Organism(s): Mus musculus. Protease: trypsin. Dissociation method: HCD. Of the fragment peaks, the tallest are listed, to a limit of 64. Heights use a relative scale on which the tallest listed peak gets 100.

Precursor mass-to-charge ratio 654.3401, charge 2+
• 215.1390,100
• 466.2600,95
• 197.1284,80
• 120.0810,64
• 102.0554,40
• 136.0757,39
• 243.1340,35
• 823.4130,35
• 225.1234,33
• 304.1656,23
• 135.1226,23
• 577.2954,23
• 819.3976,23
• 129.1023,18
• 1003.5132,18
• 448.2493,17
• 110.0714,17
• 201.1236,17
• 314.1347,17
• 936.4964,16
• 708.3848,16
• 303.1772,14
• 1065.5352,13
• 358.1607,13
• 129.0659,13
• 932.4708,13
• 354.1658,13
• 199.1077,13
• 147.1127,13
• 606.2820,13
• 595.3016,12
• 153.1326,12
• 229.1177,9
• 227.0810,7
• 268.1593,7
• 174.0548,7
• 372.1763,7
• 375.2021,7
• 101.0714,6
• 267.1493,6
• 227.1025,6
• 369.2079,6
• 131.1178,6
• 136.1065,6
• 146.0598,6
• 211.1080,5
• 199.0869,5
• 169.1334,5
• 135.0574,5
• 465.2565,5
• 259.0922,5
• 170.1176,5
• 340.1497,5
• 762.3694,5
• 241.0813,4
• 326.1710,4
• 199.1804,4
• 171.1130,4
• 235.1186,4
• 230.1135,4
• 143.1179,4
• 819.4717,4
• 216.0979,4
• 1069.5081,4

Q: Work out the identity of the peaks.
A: 153.1326 (y1), 268.1593 (y2), 369.2079 (y3), 466.2600 (y4), 595.3016 (y5), 708.3848 (y6), 823.4130 (y7), 936.4964 (y8), 1065.5352 (y9), 243.1340 (b2), 372.1763 (b3), 135.1226 (y1-H2O), 136.1065 (y1-NH3), 448.2493 (y4-H2O), 577.2954 (y5-H2O), 225.1234 (b2-H2O), 354.1658 (b3-H2O), 102.0554 (a1), 215.1390 (a2), 171.1130 (internal-PT-CO), 199.1077 (internal-PT), 201.1236 (internal-ID-CO), 227.1025 (internal-EP), 229.1177 (internal-ID), 314.1347 (internal-PTD), 340.1497 (internal-EID-H2O), 358.1607 (internal-EID)

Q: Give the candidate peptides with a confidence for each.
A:
1) EIEIDIEPTDK(+6.02) 99%

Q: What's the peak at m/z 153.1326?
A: The ion y1 accounts for m/z 153.1326: the last residue (K), charge 1+.